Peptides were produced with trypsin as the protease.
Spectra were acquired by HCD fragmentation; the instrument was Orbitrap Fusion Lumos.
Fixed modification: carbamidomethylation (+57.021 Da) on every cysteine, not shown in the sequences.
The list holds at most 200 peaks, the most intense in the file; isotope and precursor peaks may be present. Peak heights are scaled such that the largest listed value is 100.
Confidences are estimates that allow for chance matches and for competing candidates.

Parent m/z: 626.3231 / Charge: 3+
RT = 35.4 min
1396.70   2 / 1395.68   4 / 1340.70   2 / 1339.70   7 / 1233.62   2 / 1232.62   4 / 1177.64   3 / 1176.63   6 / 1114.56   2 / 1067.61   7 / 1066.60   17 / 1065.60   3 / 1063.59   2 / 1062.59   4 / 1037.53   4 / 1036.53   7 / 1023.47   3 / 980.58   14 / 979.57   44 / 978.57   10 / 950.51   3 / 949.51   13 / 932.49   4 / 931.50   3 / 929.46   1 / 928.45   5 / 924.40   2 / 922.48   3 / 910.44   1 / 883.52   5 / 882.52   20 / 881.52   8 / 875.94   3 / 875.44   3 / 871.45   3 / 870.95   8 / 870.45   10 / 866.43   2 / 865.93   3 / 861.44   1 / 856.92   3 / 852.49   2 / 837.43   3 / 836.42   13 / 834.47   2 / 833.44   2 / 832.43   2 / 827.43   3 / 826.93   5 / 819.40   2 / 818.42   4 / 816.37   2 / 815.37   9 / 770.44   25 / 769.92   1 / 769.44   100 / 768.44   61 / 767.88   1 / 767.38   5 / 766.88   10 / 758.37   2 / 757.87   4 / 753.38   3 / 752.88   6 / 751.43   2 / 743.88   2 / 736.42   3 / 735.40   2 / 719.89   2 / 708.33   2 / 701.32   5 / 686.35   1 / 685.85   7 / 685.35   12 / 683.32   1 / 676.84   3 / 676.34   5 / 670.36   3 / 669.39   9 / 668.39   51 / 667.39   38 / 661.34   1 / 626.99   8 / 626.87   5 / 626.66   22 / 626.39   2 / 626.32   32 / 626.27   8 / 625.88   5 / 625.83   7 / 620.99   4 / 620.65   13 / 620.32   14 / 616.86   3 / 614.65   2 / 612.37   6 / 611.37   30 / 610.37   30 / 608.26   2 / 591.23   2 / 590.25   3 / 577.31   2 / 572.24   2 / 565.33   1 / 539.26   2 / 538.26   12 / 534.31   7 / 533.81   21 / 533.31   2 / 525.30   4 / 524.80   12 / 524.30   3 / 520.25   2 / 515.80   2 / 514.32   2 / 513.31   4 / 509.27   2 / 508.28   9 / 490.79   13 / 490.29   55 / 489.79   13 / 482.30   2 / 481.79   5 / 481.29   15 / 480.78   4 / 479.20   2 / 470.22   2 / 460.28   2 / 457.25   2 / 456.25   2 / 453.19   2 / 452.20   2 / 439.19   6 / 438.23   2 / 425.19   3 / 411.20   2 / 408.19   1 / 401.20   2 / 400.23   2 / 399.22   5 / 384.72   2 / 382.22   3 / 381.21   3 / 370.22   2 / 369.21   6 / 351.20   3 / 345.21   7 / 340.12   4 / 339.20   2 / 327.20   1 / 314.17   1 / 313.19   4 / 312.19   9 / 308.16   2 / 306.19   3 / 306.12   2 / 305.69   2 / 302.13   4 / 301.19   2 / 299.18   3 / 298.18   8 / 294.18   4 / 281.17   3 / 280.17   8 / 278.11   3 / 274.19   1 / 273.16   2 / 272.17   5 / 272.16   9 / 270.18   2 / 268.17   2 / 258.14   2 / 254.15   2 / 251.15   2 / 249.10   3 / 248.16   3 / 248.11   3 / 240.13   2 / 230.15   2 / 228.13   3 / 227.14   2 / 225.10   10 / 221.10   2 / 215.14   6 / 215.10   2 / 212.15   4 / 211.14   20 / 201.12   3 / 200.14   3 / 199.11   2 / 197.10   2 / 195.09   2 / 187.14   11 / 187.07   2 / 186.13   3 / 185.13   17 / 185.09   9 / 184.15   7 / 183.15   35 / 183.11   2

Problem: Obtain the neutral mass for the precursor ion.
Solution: The m/z less the proton mass (1.00728), all multiplied by 3, is 1875.947 Da.

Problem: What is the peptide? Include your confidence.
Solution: HSDVVYNLIGRDYPTK (prob. 0.99)

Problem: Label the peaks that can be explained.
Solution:
ion	m/z
a2	197.10
b2	225.10
y2-H2O	230.15
y2	248.16
int SDV	302.13
int DVV	314.17
y3-H2O	327.20
b3	340.12
y3	345.21
int SDVV	401.20
b7(2+)	408.19
a4	411.20
b4	439.19
y4	508.28
b5-H2O	520.25
b5	538.26
b5+i	539.26
precursor-H2O(3+)	620.32
precursor-H2O(3+)+i	620.65
precursor-H2O(3+)+2i	620.99
precursor(3+)	626.32
precursor(3+)+i	626.66
precursor(3+)+2i	626.99
y11(2+)	670.36
b12-H2O(2+)	676.34
b12-H2O(2+)+i	676.84
b6-H2O	683.32
b12(2+)	685.35
b12(2+)+i	685.85
b12(2+)+2i	686.35
b6	701.32
y12(2+)	719.89
b13-H2O(2+)	757.87
b13-H2O(2+)+i	758.37
b13(2+)	766.88
b13(2+)+i	767.38
b13(2+)+2i	767.88
b7	815.37
b7+i	816.37
y7-H2O	818.42
y7-NH3	819.40
y14(2+)	826.93
y14(2+)+i	827.43
y7	836.42
y7+i	837.43
b15-H2O(2+)	856.92
y15-H2O(2+)	861.44
b15(2+)	865.93
b15(2+)+i	866.43
y15(2+)	870.45
y15(2+)+i	870.95
y15(2+)+2i	871.45
b8-H2O	910.44
b8	928.45
b8+i	929.46
y8-H2O	931.50
y8-NH3	932.49
y8	949.51
y8+i	950.51
y9	1062.59
y9+i	1063.59
y10	1176.63
y10+i	1177.64
y11	1339.70
y11+i	1340.70
Further peaks fit a co-eluting peptide: ALSPITGPPAAVR/2 at m/z 625.37, with b2 185.13, b3 272.16, y2 274.19, b4 369.21, b5 482.30, y5 513.31, y6 610.37, y7 667.39, y8 768.44, b9 834.47, y9 881.52, y10 978.57, y11 1065.60